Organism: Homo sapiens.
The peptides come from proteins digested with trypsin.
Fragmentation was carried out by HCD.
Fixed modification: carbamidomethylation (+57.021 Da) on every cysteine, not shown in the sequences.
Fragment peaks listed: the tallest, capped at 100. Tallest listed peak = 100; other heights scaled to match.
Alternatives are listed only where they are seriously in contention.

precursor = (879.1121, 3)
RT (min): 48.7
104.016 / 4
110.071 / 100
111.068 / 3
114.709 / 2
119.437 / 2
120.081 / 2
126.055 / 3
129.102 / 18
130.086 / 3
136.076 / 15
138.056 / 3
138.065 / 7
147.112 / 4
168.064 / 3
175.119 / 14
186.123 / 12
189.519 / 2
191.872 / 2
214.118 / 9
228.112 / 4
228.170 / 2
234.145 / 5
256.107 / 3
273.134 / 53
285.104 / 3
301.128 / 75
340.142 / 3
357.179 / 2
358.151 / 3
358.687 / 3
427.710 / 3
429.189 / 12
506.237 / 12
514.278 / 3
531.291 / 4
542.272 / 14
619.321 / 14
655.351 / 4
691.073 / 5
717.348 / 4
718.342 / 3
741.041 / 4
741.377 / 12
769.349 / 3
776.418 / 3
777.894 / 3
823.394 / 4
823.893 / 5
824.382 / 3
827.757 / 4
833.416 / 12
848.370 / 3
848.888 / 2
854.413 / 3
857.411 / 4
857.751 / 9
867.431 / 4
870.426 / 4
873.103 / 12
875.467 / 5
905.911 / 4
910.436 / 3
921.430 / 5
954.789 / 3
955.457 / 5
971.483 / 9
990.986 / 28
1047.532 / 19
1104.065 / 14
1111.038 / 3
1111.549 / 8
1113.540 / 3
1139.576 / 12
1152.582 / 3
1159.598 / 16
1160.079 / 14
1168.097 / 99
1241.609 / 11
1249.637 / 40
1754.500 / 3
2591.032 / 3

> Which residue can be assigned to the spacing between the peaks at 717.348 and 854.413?
A gap of 137.065 fits histidine (H), residue mass 137.059.

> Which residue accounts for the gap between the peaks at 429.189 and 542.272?
Gap of 113.083 observed, consistent with residue mass 113.084 for leucine or isoleucine (L/I).

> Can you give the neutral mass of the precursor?
Mass (neutral) 2634.314 Da, computed as (m/z − 1.00728) × 3.

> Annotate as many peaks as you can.
y1 175.119, y4 531.291, y6 717.348, y7 854.413, y7^2 427.710, y10 1152.582, y17^2 990.986, y18^2 1047.532, y19^2 1104.065, y20^2 1139.576, y21^2 1168.097, y22^2 1249.637, b2 301.128, b3 358.151, b4 429.189, b5 542.272, b6 655.351, b14^2 777.894, y21-17^2 1159.598, b3-18 340.142, a2 273.134, a5 514.278, p-18^3 873.103, int EQV 357.179, immonium H 110.071, immonium Y 136.076

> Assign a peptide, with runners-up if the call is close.
* HYGALIGLNREQMALNHGEEQVR (99%)

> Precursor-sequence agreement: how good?
Since the calculated m/z is 879.1101, the error works out to +2.3 ppm.

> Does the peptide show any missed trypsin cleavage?
It contains 1, located after R10.

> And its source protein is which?
Bisphosphoglycerate mutase (BPGM, P07738), residues 91 to 113.